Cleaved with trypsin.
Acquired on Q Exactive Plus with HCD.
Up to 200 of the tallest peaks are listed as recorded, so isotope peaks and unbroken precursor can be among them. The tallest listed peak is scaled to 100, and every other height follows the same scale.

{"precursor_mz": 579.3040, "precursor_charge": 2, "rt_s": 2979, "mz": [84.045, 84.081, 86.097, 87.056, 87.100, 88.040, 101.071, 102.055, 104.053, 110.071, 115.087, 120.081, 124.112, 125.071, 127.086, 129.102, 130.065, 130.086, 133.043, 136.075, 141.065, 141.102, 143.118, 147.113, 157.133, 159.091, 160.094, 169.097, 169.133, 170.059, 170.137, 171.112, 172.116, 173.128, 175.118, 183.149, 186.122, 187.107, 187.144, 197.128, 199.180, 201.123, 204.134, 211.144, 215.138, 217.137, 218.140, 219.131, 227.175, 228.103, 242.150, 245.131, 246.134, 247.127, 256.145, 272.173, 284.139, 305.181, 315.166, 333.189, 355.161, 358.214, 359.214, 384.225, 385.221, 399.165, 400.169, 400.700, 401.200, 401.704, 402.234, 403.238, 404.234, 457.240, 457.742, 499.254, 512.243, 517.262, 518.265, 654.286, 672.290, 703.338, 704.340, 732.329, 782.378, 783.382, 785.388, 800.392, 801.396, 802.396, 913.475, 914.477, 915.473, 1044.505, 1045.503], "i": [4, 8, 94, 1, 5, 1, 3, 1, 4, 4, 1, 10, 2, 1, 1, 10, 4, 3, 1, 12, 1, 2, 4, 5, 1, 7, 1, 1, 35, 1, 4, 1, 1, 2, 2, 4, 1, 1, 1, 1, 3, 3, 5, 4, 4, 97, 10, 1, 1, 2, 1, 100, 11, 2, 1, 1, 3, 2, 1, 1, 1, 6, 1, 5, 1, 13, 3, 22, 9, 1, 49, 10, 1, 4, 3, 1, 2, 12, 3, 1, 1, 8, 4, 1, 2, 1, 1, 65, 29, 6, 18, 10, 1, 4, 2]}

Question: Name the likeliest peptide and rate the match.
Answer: IMLPWDPTGK 0.99

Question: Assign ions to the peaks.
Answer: 84.081 is K-NH3 immonium, 86.097 is L/I immonium, 87.100 is L/I immonium iso1, 88.040 is D immonium, 104.053 is M immonium, 129.102 is y1-H2O, 130.086 is y1-NH3, 147.113 is y1, 159.091 is W immonium, 160.094 is W immonium iso1, 183.149 is LP-CO internal, 186.122 is y2-H2O, 187.107 is y2-NH3, 204.134 is y2, 211.144 is LP internal, 217.137 is a2, 218.140 is a2 iso1, 245.131 is b2, 246.134 is b2 iso1, 256.145 is PW-CO internal, 284.139 is PW internal, 305.181 is y3, 358.214 is b3, 359.214 is b3 iso1, 384.225 is y4-H2O, 399.165 is PWD internal, 400.169 is PWD internal iso1, 400.700 is y7^2+, 401.200 is y7^2+ iso1, 401.704 is y7^2+ iso2, 402.234 is y4, 403.238 is y4 iso1, 457.240 is y8^2+, 457.742 is y8^2+ iso1, 499.254 is y5-H2O, 517.262 is y5, 518.265 is y5 iso1, 654.286 is PWDPTG internal, 703.338 is y6, 704.340 is y6 iso1, 782.378 is y7-H2O, 783.382 is y7-H2O iso1, 800.392 is y7, 801.396 is y7 iso1, 802.396 is y7 iso2, 913.475 is y8, 914.477 is y8 iso1, 915.473 is y8 iso2

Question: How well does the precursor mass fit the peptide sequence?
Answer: A theoretical m/z of 579.3048 puts the error at -1.4 ppm.

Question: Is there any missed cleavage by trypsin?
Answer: None present.

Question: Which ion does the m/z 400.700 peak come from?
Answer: Peak at m/z 400.700, assigned y7^2+: the last 7 residues (PWDPTGK), charge 2+.

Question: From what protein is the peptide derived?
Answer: Small ribosomal subunit protein uS3 (RPS3, P23396), residues 188 to 197.